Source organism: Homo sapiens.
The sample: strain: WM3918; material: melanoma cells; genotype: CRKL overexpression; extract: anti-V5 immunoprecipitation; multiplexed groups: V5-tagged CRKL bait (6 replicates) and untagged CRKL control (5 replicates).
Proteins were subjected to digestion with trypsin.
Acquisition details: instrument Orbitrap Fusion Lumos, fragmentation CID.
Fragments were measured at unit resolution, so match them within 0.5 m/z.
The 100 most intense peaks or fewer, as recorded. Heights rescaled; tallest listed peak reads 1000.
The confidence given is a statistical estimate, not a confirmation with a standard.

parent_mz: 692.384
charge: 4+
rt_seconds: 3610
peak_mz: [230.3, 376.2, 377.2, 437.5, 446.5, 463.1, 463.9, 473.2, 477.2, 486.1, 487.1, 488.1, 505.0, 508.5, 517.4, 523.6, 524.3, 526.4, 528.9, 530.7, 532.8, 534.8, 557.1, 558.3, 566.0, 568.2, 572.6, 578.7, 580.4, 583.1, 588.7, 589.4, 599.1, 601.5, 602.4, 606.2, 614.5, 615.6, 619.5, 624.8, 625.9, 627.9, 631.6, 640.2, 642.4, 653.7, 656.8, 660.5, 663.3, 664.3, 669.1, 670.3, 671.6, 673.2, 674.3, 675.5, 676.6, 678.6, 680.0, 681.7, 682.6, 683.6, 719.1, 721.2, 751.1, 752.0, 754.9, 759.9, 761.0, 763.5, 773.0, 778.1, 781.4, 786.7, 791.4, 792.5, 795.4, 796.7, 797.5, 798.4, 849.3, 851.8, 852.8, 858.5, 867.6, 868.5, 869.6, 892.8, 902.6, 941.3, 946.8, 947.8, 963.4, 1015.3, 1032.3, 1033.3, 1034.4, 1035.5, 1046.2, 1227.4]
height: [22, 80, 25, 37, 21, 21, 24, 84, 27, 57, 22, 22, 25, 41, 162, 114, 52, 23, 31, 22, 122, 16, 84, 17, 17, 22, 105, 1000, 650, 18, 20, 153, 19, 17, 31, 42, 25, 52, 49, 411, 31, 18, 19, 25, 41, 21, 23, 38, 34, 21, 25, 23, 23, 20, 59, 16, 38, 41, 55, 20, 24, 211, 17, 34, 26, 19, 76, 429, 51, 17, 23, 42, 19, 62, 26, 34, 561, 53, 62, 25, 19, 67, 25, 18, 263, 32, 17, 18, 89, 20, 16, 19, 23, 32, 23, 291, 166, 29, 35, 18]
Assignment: (+229.16)-FPSTETATLAQK(+229.16)PSQDTEK(+229.16)
Confidence: 0.99
Modified residues: a TMT 6/10/11-plex tag on the N-terminus, a TMT 6/10/11-plex tag on K12 and a TMT 6/10/11-plex tag on K19
Formula: C113[13C]12H203N26[15N]3O40
Explained intensity: 47%
Cleavages seen: 8 of 18
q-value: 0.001
Precursor neutral mass: 2765.507 Da
Stretches of unproven order: F1-E5, T6-A7, Q11-K12, P13-D16, T17-E18
Marked peaks:
| m/z | ion |
|---|---|
| 376.2 | y1 |
| 517.4 | y7++ |
| 532.8 | b8++ |
| 580.4 | b9-H2O++ |
| 589.4 | b9++ or y3-NH3 |
| 606.2 | y3 |
| 624.8 | b10++ |
| 759.9 | y9++ |
| 791.4 | b5 |
| 795.4 | y10++ |
| 867.6 | b12++ |
| 902.6 | y12++ |
| 963.4 | b7 |
| 1033.3 | y7 |
| 1034.4 | y7 M+1 |